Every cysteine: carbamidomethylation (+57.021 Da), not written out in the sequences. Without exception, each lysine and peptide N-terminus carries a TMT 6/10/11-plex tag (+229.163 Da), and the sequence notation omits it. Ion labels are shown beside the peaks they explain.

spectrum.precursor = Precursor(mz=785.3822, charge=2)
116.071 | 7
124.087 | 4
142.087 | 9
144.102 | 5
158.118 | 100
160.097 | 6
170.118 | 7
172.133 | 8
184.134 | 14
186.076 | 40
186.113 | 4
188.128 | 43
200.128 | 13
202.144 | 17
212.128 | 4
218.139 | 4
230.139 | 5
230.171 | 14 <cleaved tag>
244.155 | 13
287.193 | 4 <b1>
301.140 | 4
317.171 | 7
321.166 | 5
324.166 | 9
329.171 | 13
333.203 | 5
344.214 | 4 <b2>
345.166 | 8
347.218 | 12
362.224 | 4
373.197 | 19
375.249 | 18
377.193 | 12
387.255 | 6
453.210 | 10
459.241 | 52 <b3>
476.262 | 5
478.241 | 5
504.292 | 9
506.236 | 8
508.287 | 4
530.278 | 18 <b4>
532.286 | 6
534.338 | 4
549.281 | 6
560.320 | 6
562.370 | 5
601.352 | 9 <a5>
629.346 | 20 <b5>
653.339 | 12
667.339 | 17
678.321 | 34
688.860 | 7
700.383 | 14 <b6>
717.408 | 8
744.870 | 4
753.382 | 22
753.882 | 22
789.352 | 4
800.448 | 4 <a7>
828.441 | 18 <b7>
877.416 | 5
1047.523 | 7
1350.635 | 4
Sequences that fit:
- GGDAVAQP(ox)QE(me)HAM (0.40)
- GGDAVAQPQE(me)HAM(ox) (0.30)
- GGDAVAQPQE(me)H(ox)AM (0.20)
Too few site-determining ions to place the modification firmly.
Measured neutral mass: 1568.750 Da

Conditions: Sample origin: Mus musculus. The sample: strain: C57BL/6 background; material: tibialis anterior muscle; health: mixed: healthy and Duchenne muscular dystrophy models; time: 80 weeks of age; multiplexed genotypes: wild type, mdx, mdx52 (3 mice each); fraction: IEF fraction 32. Digest: trypsin. Instrument: Q Exactive, HCD.